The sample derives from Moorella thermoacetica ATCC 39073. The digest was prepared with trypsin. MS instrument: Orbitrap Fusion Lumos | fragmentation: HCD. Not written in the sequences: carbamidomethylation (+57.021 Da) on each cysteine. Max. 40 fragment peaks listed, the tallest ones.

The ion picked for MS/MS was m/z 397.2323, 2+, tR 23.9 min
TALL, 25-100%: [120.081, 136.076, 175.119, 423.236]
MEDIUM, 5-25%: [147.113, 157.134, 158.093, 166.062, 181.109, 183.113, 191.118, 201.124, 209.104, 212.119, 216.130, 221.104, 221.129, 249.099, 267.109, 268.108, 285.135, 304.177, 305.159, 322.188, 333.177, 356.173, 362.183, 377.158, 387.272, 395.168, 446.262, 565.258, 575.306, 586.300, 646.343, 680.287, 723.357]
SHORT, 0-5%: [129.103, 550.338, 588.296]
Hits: {"AATYLVR": 0.45}
Precursor neutral mass: 792.450 Da
Fragment ions: 136.076 is Imm-Y, 175.119 is y1, 158.093 is y1-17, 387.272 is y3, 550.338 is y4